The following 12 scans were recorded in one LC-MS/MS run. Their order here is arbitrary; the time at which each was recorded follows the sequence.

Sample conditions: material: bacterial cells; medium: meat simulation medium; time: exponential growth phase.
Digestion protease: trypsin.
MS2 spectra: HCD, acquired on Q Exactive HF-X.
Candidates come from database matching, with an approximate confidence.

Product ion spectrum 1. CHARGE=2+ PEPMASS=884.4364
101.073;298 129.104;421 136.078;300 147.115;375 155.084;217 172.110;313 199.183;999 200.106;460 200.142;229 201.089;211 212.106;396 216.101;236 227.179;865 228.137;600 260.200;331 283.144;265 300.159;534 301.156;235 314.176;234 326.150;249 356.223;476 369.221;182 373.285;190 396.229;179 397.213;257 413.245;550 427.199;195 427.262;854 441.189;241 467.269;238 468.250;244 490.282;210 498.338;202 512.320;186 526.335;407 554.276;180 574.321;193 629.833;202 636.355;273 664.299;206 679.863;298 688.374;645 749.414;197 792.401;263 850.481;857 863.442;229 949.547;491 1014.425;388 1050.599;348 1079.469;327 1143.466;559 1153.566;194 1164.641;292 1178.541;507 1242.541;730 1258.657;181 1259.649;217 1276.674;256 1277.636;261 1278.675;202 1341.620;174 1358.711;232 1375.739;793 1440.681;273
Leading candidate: LIEAVVETDEDLM[Oxidation]M[Oxidation]K 99%
Labelled peaks: 147.12 [y1+], 441.19 [y3+], 554.28 [y4+], 1014.43 [y8+], 1143.47 [y9+], 1242.54 [y10+], 1341.62 [y11+], 227.18 [b2+], 356.22 [b3+], 427.26 [b4+], 526.34 [b5+], 129.10 [y1-H2O+], 1079.47 [y9-CH4SO+], 1178.54 [y10-CH4SO+], 199.18 [a2+], 498.34 [a5+], 300.16 [EAV internal], 314.18 [IEA internal], 413.25 [IEAV internal]
Elution time: 49.8 minutes

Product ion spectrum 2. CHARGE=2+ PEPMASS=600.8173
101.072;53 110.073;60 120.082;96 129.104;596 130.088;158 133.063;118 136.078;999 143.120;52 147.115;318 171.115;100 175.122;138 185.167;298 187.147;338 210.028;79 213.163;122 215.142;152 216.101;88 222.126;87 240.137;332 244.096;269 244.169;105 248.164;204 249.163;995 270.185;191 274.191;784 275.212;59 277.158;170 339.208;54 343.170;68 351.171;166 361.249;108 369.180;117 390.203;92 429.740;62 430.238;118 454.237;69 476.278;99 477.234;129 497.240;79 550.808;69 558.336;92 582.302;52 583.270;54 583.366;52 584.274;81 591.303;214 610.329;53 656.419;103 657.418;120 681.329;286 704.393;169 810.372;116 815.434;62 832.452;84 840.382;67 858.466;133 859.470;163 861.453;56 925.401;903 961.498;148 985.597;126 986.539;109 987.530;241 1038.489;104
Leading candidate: [Gln->pyro-Glu]-QKEQIDDITK 99%
Labelled peaks: 147.12 [y1+], 248.16 [y2+], 361.25 [y3+], 476.28 [y4+], 591.30 [y5+], 704.39 [y6+], 832.45 [y7+], 961.50 [y8+], 240.14 [b2+], 369.18 [b3+], 497.24 [b4+], 610.33 [b5+], 840.38 [b7+], 477.23 [b8++], 129.10 [y1-H2O+], 130.09 [y1-NH3+], 222.13 [b2-H2O+], 351.17 [b3-H2O+], 101.07 [imm. Q]
Elution time: 36.7 minutes

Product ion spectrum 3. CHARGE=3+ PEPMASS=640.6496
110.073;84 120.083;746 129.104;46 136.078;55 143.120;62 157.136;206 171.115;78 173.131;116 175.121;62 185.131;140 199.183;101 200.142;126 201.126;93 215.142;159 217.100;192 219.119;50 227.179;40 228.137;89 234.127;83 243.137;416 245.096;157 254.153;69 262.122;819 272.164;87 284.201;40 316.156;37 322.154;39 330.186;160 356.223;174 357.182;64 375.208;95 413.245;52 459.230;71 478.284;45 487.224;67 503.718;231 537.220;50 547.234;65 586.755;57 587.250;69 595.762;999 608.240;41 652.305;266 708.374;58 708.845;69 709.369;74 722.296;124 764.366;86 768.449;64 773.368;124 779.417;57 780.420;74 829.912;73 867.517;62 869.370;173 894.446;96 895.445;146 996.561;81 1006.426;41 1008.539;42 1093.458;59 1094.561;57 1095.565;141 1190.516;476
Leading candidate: FNIEIIPSHFNGEC[Carbamidomethyl]SR 99%
Labelled peaks: 175.12 [y1+], 722.30 [y6+], 869.37 [y7+], 1006.43 [y8+], 503.72 [y8++], 1093.46 [y9+], 547.23 [y9++], 1190.52 [y10+], 595.76 [y10++], 652.31 [y11++], 708.85 [y12++], 773.37 [y13++], 829.91 [y14++], 262.12 [b2+], 375.21 [b3+], 586.76 [y10-H2O++], 587.25 [y10-NH3++], 764.37 [y13-H2O++], 245.10 [b2-NH3+], 487.22 [b4-NH3+], 234.13 [a2+], 199.18 [II-CO internal], 200.14 [NI-CO internal], 215.14 [IE-CO internal], 227.18 [II internal], 228.14 [NI internal], 243.14 [IE internal], 322.15 [PSH internal], 356.22 [IEI internal], 357.18 [NIE internal], 110.07 [imm. H], 120.08 [imm. F]
Further peaks fit a co-eluting peptide: ALSLDATEGFVR/2 at m/z 639.85, with 185.13 [b2+], 272.16 [b3+], 478.28 [y4+], 708.37 [y6+], 779.42 [y7+], 894.45 [y8+], 1094.56 [y10+]
Elution time: 52.2 minutes

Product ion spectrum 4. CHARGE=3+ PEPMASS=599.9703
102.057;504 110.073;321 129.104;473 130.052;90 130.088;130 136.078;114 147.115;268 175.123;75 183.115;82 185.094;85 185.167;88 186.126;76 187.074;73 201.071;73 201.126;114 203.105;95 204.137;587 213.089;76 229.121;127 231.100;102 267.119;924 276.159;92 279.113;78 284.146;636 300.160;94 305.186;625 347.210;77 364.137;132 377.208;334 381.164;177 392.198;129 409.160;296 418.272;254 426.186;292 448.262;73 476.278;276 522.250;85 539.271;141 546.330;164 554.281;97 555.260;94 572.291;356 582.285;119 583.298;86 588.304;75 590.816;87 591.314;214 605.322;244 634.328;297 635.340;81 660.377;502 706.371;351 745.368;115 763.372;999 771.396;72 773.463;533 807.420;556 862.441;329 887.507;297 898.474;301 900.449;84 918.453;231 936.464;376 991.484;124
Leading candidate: KAFTGEEVETTEVTEK 99%
Labelled peaks: 147.12 [y1+], 276.16 [y2+], 377.21 [y3+], 476.28 [y4+], 605.32 [y5+], 706.37 [y6+], 807.42 [y7+], 936.46 [y8+], 347.21 [b3+], 448.26 [b4+], 634.33 [b6+], 763.37 [b7+], 862.44 [b8+], 991.48 [b9+], 129.10 [y1-H2O+], 130.09 [y1-NH3+], 918.45 [y8-H2O+], 183.12 [b2-NH3+], 745.37 [b7-H2O+], 102.06 [imm. E]
Elution time: 34.9 minutes

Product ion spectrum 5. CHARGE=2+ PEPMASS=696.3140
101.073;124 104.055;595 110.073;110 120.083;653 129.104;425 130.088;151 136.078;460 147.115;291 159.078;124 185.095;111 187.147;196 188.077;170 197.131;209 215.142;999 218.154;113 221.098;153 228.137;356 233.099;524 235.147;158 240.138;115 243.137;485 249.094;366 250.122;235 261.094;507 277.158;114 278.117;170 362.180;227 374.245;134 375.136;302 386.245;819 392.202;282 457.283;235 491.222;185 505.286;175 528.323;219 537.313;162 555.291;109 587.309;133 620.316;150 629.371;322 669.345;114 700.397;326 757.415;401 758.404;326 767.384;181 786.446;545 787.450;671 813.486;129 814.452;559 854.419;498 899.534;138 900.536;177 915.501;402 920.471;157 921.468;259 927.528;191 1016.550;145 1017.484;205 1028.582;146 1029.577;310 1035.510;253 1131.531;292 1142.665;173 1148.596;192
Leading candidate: MENYSFDINMK 99%
Labelled peaks: 147.12 [y1+], 392.20 [y3+], 505.29 [y4+], 620.32 [y5+], 767.38 [y6+], 854.42 [y7+], 1017.48 [y8+], 1131.53 [y9+], 261.09 [b2+], 375.14 [b3+], 129.10 [y1-H2O+], 130.09 [y1-NH3+], 233.10 [a2+], 104.06 [imm. M], 120.08 [imm. F], 136.08 [imm. Y]
Elution time: 49.4 minutes

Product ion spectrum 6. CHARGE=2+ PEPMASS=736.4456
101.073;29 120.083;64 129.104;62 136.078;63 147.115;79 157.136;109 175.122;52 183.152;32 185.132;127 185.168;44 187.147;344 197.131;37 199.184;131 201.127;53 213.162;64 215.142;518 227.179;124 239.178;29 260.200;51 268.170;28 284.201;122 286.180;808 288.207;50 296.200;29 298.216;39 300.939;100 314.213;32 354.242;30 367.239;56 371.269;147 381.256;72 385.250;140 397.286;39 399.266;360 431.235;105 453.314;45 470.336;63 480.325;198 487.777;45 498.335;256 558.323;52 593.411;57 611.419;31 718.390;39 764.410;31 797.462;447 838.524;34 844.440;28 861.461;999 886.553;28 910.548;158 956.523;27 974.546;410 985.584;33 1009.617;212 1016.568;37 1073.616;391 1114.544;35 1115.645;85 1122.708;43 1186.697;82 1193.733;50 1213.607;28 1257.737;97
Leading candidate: TLAIVLPSLM[Oxidation]EIR 90%
Labelled peaks: 175.12 [y1+], 288.21 [y2+], 764.41 [y6+], 861.46 [y7+], 431.24 [y7++], 974.55 [y8+], 487.78 [y8++], 1073.62 [y9+], 1186.70 [y10+], 1257.74 [y11+], 215.14 [b2+], 286.18 [b3+], 399.27 [b4+], 498.34 [b5+], 611.42 [b6+], 797.46 [y7-CH4SO+], 844.44 [y7-NH3+], 910.55 [y8-CH4SO+], 1009.62 [y9-CH4SO+], 1122.71 [y10-CH4SO+], 197.13 [b2-H2O+], 268.17 [b3-H2O+], 381.26 [b4-H2O+], 480.33 [b5-H2O+], 593.41 [b6-H2O+], 187.15 [a2+], 371.27 [a4+], 157.14 [LA-CO internal], 185.13 [LA internal], 185.17 [IV-CO internal], 201.13 [SL internal], 213.16 [IV internal], 284.20 [AIV internal], 298.22 [LAI internal], 397.29 [LAIV internal]
Elution time: 61.0 minutes

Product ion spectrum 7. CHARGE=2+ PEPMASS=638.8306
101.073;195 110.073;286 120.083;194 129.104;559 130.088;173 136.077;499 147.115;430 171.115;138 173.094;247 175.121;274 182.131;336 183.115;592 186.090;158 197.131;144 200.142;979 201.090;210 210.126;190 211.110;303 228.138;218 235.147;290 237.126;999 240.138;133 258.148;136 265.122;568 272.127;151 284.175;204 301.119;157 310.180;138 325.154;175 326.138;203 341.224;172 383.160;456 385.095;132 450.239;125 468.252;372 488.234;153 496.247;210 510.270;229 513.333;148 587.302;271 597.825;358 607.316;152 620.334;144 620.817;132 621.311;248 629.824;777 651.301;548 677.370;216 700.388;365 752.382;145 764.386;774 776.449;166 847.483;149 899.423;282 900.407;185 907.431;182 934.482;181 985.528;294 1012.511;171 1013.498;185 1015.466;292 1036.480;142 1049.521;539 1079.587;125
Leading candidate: QVDGIIYM[Oxidation]GHK 99%
Labelled peaks: 147.12 [y1+], 284.18 [y2+], 488.23 [y4+], 651.30 [y5+], 764.39 [y6+], 1049.52 [y9+], 228.14 [b2+], 129.10 [y1-H2O+], 130.09 [y1-NH3+], 587.30 [y5-CH4SO+], 700.39 [y6-CH4SO+], 985.53 [y9-CH4SO+], 210.13 [b2-H2O+], 211.11 [b2-NH3+], 325.15 [b3-H2O+], 326.14 [b3-NH3+], 383.16 [b4-NH3+], 496.25 [b5-NH3+], 101.07 [a1+], 200.14 [a2+], 629.82 [p-H2O++], 171.12 [GI internal], 272.13 [VDG internal], 110.07 [imm. H], 136.08 [imm. Y]
Further peaks fit a co-eluting peptide: ANDEAVLM[Oxidation]AAQK/2 at m/z 638.82, with 186.09 [b2+], 301.12 [b3+], 677.37 [y6+], 776.45 [y7+], 847.48 [y8+]
Elution time: 34.7 minutes

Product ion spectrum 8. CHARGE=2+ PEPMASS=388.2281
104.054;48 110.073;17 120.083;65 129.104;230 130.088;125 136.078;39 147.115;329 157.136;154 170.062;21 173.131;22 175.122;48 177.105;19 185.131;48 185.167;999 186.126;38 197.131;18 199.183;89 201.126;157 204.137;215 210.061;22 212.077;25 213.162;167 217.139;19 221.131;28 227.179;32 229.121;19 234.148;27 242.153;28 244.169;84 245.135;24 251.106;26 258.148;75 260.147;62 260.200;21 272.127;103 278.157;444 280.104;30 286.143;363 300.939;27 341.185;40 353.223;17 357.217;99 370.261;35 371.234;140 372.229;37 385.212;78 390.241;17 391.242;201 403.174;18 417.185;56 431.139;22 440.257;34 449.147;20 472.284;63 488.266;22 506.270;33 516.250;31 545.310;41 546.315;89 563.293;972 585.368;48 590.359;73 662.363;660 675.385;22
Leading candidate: IVGDIMK 99%
Labelled peaks: 147.12 [y1+], 278.16 [y2+], 391.24 [y3+], 506.27 [y4+], 563.29 [y5+], 662.36 [y6+], 213.16 [b2+], 385.21 [b4+], 129.10 [y1-H2O+], 130.09 [y1-NH3+], 260.15 [y2-H2O+], 185.17 [a2+], 357.22 [a4+], 201.13 [DI-CO internal], 217.14 [IM-CO internal], 229.12 [DI internal], 245.14 [IM internal], 272.13 [VGD internal], 286.14 [GDI internal], 417.19 [GDIM internal], 104.05 [imm. M]
Elution time: 38.5 minutes

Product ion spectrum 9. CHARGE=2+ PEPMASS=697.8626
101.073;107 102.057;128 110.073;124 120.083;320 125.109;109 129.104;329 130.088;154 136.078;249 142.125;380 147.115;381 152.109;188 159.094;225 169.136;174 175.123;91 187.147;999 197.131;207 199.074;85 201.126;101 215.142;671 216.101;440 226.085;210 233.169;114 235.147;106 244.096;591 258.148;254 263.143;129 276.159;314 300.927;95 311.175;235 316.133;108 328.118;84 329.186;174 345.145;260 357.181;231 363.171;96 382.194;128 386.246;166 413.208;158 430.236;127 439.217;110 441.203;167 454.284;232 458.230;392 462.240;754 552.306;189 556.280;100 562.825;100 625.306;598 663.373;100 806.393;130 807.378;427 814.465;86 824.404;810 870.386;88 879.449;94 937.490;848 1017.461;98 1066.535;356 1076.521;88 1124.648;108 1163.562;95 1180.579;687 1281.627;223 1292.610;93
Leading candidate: LTNELQAYWEK 99%
Labelled peaks: 147.12 [y1+], 276.16 [y2+], 462.24 [y3+], 625.31 [y4+], 824.40 [y6+], 937.49 [y7+], 1066.54 [y8+], 1180.58 [y9+], 1281.63 [y10+], 215.14 [b2+], 329.19 [b3+], 458.23 [b4+], 129.10 [y1-H2O+], 130.09 [y1-NH3+], 258.15 [y2-H2O+], 806.39 [y6-H2O+], 807.38 [y6-NH3+], 1163.56 [y9-NH3+], 197.13 [b2-H2O+], 311.18 [b3-H2O+], 441.20 [b4-NH3+], 187.15 [a2+], 430.24 [a4+], 216.10 [TN internal], 226.09 [NE-H2O internal], 244.10 [NE internal], 316.13 [WE internal], 345.15 [TNE internal], 357.18 [NEL internal], 363.17 [QAY internal], 101.07 [imm. Q], 102.06 [imm. E], 136.08 [imm. Y], 159.09 [imm. W]
Elution time: 49.8 minutes

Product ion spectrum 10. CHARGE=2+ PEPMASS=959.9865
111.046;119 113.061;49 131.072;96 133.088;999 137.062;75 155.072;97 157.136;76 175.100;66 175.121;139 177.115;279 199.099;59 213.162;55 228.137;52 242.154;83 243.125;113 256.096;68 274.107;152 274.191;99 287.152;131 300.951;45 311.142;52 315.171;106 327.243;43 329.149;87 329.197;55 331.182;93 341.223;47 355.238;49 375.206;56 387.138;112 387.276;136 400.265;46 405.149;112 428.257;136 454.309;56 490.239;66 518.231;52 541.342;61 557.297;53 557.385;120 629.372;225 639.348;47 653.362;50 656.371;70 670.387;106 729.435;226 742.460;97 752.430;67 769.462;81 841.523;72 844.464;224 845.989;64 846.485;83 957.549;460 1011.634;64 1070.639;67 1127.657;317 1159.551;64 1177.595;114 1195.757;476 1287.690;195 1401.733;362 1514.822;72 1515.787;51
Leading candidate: GESMINC[Carbamidomethyl]GILDGDAVIVR 99%
Labelled peaks: 175.12 [y1+], 274.19 [y2+], 387.28 [y3+], 557.39 [y5+], 729.44 [y7+], 844.46 [y8+], 957.55 [y9+], 1070.64 [y10+], 1127.66 [y11+], 1287.69 [y12+], 1401.73 [y13+], 1514.82 [y14+], 274.11 [b3+], 405.15 [b4+], 518.23 [b5+], 256.10 [b3-H2O+], 387.14 [b4-H2O+], 490.24 [a5+]
Elution time: 56.0 minutes

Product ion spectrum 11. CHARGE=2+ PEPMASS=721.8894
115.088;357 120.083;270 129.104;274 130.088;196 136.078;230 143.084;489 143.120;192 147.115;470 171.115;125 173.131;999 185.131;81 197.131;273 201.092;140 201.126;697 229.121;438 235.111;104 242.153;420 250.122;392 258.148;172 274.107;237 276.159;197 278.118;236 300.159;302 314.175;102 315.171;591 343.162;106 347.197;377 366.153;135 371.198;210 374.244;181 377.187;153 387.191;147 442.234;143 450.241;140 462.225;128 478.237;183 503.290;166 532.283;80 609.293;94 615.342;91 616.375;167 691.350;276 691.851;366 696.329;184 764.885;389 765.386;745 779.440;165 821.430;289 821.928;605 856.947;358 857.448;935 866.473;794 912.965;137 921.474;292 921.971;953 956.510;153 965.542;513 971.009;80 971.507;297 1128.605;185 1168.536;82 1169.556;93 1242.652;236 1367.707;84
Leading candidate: SINYVSYLENLK 99%
Labelled peaks: 147.12 [y1+], 374.24 [y3+], 503.29 [y4+], 616.38 [y5+], 779.44 [y6+], 866.47 [y7+], 965.54 [y8+], 1128.61 [y9+], 1242.65 [y10+], 201.13 [b2+], 315.17 [b3+], 478.24 [b4+], 129.10 [y1-H2O+], 130.09 [y1-NH3+], 173.13 [a2+], 450.24 [a4+], 377.19 [NYV internal], 136.08 [imm. Y]
Elution time: 57.7 minutes

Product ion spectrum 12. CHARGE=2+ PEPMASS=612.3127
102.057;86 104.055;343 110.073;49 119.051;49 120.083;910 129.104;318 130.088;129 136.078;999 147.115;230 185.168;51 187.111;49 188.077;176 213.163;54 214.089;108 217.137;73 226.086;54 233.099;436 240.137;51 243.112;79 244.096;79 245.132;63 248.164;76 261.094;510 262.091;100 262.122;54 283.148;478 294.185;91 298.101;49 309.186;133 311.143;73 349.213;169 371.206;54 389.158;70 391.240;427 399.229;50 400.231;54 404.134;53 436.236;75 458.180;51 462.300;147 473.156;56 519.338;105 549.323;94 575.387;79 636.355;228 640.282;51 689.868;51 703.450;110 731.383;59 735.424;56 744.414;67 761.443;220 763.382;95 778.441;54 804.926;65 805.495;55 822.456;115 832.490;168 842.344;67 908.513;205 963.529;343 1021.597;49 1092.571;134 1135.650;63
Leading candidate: MEMEQILTTK 99%
Labelled peaks: 147.12 [y1+], 248.16 [y2+], 349.21 [y3+], 462.30 [y4+], 575.39 [y5+], 703.45 [y6+], 832.49 [y7+], 963.53 [y8+], 1092.57 [y9+], 261.09 [b2+], 129.10 [y1-H2O+], 130.09 [y1-NH3+], 233.10 [a2+], 102.06 [imm. E], 104.06 [imm. M]
Further peaks fit a co-eluting peptide: YFM[Oxidation]NENLFNQKPFK/3 at m/z 612.64, with 294.19 [y2+], 311.14 [b2+], 391.24 [y3+], 458.18 [b3+], 519.34 [y4+], 761.44 [y6+], 908.51 [y7+], 1021.60 [y8+], 1135.65 [y9+]
Elution time: 48.4 minutes